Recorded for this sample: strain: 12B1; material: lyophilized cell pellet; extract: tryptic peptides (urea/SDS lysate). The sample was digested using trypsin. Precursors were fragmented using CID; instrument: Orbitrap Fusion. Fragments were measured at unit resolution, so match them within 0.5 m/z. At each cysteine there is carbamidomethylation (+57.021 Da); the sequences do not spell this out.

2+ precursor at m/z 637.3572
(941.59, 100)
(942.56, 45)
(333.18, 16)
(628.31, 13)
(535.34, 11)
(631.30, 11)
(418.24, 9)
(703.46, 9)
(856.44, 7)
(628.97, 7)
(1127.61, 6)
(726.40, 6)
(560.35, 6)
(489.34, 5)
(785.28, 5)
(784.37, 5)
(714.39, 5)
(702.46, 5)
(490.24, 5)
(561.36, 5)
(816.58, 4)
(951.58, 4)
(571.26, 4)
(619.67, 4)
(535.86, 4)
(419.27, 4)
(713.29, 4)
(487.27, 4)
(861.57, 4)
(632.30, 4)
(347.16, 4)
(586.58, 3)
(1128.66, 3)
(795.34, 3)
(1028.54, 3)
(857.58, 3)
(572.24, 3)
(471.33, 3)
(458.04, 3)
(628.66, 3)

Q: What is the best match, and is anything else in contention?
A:
1. FGKPEEVAGLVK, 0.99

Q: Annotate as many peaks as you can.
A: 333.18 b3, 471.33 y9²⁺, 487.27 y5, 535.34 y10²⁺, 586.58 y6, 628.31 precursor-H2O²⁺, 941.59 y9, 942.56 y9 13C, 1028.54 b10, 1127.61 b11, 1128.66 b11 13C

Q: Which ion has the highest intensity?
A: m/z 941.59 represents y9, namely the last 9 residues (PEEVAGLVK), charge 1+.

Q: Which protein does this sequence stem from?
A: 3-oxoacyl-[acyl-carrier-protein] reductase (AB1Y20_021028, A0AB34JHM0), residues 254 to 265.

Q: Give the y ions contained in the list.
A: y5, y6, y9 and y10.

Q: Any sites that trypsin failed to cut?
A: None present.